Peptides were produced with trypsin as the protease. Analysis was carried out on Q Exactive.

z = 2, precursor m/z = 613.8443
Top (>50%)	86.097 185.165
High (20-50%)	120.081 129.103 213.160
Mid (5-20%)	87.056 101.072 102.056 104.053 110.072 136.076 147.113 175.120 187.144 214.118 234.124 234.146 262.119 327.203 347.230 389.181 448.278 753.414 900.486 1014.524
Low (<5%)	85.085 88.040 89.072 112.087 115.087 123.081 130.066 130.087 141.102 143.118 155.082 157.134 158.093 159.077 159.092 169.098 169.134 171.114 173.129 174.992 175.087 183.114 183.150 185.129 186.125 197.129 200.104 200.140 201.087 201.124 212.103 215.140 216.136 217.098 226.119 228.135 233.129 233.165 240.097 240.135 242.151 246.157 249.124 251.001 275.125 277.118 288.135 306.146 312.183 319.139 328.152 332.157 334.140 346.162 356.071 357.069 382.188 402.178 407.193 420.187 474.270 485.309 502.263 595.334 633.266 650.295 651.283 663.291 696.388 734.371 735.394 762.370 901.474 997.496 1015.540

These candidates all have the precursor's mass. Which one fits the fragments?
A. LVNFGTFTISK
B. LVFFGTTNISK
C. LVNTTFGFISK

Choose A, LVNFGTFTISK. How many b and y ions does each candidate match? 11 for A, 5 for B and 7 for C.

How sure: 0.99
Assignments: L/I immonium at 86.10, N immonium at 87.06, F immonium at 120.08, y1-18 at 129.10, y1-17 at 130.09, y1 at 147.11, int. GT at 159.08, int. IS-28 at 173.13, int. IS-18 at 183.11, a2 at 185.17, int. VN-28 at 186.13, int. TI-28 at 187.14, int. TI-18 at 197.13, int. IS at 201.12, b2 at 213.16, int. VN at 214.12, int. TI at 215.14, y2-18 at 216.14, int. NF-28 at 234.12, y2 at 234.15, int. TF at 249.12, int. NF at 262.12, int. FGT-18 at 288.14, int. FGT at 306.15, int. NFG at 319.14, b3 at 327.20, y3 at 347.23, int. GTFT at 407.19, int. NFGT at 420.19, y4 at 448.28, b4 at 474.27, y6 at 696.39, y7-18 at 735.39, y7 at 753.41, y8 at 900.49, y9-17 at 997.50, y9 at 1014.52